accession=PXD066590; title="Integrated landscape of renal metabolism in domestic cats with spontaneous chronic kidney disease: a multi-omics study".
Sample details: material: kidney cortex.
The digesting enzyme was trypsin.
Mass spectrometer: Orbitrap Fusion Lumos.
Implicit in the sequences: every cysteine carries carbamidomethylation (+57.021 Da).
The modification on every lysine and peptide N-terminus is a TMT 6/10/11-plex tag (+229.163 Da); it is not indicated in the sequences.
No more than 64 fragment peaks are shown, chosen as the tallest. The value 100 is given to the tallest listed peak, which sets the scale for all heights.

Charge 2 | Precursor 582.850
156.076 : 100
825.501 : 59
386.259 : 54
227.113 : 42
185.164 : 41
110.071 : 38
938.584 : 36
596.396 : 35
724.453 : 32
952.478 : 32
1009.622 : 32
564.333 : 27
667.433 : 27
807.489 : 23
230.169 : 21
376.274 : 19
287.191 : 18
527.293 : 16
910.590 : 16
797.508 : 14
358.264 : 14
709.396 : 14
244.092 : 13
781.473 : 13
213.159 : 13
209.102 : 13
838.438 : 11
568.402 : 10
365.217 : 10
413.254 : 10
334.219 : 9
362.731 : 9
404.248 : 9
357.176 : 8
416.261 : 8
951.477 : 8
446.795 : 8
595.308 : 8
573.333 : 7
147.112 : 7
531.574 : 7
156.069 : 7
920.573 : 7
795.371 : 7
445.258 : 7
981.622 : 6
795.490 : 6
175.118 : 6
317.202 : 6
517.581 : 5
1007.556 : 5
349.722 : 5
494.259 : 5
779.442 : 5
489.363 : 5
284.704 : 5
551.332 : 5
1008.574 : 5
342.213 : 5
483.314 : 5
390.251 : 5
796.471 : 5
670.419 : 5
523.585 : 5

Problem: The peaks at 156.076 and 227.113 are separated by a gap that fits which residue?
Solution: The separation is 71.037, consistent with alanine (A) at residue mass 71.037.

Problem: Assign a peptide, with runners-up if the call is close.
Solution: GVPLAGTLAH
Confidence in the match: high

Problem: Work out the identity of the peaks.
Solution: 110.071: imm. H, 156.076: y1, 209.102: y2-H2O, 227.113: y2, 230.169: whole tag, 287.191: b1, 358.264: a2, 386.259: b2, 483.314: b3, 568.402: a4, 596.396: b4, 667.433: b5, 724.453: b6, 779.442: y8, 797.508: a7, 807.489: b7-H2O, 825.501: b7, 910.590: a8, 920.573: b8-H2O, 938.584: b8, 981.622: a9, 1009.622: b9

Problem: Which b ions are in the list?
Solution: b1, b2, b3, b4, b5, b6, b7, b8 and b9.

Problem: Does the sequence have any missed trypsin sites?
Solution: Missed sites: 0.